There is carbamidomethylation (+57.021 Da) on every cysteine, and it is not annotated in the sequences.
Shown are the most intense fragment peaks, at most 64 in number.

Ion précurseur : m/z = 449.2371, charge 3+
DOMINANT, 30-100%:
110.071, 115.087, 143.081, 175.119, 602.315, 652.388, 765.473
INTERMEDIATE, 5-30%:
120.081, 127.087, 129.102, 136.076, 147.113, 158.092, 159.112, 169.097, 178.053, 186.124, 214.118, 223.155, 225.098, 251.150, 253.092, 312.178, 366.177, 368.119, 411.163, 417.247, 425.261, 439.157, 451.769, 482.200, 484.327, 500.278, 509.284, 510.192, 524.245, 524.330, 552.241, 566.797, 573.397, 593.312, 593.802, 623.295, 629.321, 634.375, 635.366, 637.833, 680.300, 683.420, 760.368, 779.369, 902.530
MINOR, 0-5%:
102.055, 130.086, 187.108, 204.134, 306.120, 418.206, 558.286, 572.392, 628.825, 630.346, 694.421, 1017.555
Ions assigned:
175.12,y1 +R
312.18,y2 +H
425.26,y3 +L
524.33,y4 +V
652.39,y5 +Q
765.47,y6 +I
902.53,y7 +H
451.77,y7(2+)
1017.56,y8 +D
509.28,y8(2+)
566.80,y9(2+) +D
602.32,y10(2+) +A
637.83,y11(2+) +A
143.08,b2 +AA
214.12,b3 +A
158.09,y1-NH3
635.37,y5-NH3
500.28,y8-H2O(2+)
558.29,y9-NH3(2+)
593.31,y10-H2O(2+)
593.80,y10-NH3(2+)
628.83,y11-H2O(2+)
629.32,y11-NH3(2+)
115.09,a2
186.12,a3
223.16,int. HI-CO
225.10,int. DH-CO
251.15,int. HI
253.09,int. DH
366.18,int. DHI
368.12,int. DDH
439.16,int. ADDH
110.07,imm(H)
Match: AAADDHIQVLHR (confident, 99%)
Mods: none; Formula: C57H92N20O18; Monoisotopic mass: 1344.6898 Da; Precursor error: -0.3 ppm; Cleavages seen: 11 of 11; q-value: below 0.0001; Source protein: Dolichol-phosphate mannosyltransferase (RAM_24085, A0A9R0NZ64); Location: 62-73; Organism: Amycolatopsis mediterranei; Precursor neutral mass: 1344.689 Da; Stretches of unproven order: none

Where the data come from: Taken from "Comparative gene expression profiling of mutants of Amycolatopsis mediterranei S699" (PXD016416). This one is from Amycolatopsis mediterranei S699. Sample conditions: material: cells. Enzymatic digestion was performed using trypsin. The instrument in this experiment was Q Exactive.